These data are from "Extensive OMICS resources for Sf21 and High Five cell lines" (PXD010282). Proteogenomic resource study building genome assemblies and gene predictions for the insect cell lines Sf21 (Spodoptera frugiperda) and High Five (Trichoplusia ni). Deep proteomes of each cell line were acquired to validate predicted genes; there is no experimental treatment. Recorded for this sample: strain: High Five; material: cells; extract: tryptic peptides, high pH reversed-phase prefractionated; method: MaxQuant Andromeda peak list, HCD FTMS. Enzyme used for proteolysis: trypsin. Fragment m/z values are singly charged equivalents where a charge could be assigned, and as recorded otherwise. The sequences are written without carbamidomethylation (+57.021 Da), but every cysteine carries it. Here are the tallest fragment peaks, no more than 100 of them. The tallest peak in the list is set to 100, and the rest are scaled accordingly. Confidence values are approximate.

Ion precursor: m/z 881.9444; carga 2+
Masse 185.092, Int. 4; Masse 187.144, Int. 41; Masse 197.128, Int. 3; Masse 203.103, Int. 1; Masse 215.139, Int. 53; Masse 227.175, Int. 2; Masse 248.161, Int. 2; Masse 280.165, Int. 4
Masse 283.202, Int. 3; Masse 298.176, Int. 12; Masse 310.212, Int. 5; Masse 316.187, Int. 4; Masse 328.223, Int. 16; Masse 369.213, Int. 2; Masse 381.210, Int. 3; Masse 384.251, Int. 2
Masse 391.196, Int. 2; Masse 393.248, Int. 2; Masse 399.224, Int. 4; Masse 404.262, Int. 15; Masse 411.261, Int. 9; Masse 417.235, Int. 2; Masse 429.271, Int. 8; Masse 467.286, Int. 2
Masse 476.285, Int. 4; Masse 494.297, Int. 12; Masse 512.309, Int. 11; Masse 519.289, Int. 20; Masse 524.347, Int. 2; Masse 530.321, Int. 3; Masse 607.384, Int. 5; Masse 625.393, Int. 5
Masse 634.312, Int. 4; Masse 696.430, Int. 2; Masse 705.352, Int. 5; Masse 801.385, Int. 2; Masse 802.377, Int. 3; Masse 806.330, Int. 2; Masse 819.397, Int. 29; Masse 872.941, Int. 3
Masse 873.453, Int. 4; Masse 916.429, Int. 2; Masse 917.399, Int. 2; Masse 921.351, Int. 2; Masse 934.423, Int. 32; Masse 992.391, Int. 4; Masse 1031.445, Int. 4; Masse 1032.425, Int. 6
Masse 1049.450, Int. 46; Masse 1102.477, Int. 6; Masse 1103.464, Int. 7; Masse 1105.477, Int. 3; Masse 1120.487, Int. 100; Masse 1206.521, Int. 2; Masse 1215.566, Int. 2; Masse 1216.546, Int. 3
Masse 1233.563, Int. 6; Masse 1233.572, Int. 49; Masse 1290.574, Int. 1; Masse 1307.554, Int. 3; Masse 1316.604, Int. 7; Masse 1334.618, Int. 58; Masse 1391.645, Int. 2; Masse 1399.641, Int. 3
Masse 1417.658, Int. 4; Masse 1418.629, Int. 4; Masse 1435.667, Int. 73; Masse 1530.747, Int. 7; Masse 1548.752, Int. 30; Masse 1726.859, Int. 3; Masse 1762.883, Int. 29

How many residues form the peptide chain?
16 residues.

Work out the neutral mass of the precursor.
Taking the proton mass 1.00728 off the m/z and then multiplying by 2 gives 1761.874 Da.

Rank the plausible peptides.
TLLTTLADDNADDRTK (confidence 99%)

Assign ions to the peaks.
248.161 -> y2, 404.262 -> y3, 519.289 -> y4, 634.312 -> y5, 705.352 -> y6, 819.397 -> y7, 934.423 -> y8, 1049.450 -> y9, 1120.487 -> y10, 1233.572 -> y11, 1334.618 -> y12, 1435.667 -> y13, 1548.752 -> y14, 215.139 -> b2, 328.223 -> b3, 429.271 -> b4, 530.321 -> b5, 801.385 -> y7-H2O, 802.377 -> y7-NH3, 917.399 -> y8-NH3, 1031.445 -> y9-H2O, 1032.425 -> y9-NH3, 1102.477 -> y10-H2O, 1103.464 -> y10-NH3, 1215.566 -> y11-H2O, 1216.546 -> y11-NH3, 1316.604 -> y12-H2O, 1417.658 -> y13-H2O, 1418.629 -> y13-NH3, 1530.747 -> y14-H2O, 197.128 -> b2-H2O, 310.212 -> b3-H2O, 411.261 -> b4-H2O, 512.309 -> b5-H2O, 625.393 -> b6-H2O, 696.430 -> b7-H2O, 187.144 -> a2, 872.941 -> p-H2O++, 1762.883 -> p, 185.092 -> internal TT-H2O, 203.103 -> internal TT, 227.175 -> internal LL, 298.176 -> internal LTT-H2O, 316.187 -> internal LTT

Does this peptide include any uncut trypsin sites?
1 missed: after R14.

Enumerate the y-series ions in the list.
y2, y3, y4, y5, y6, y7, y8, y9, y10, y11, y12, y13 and y14.

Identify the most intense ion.
m/z 1120.487 is labelled y10, which refers to the last 10 residues (ADDNADDRTK), charge 1+.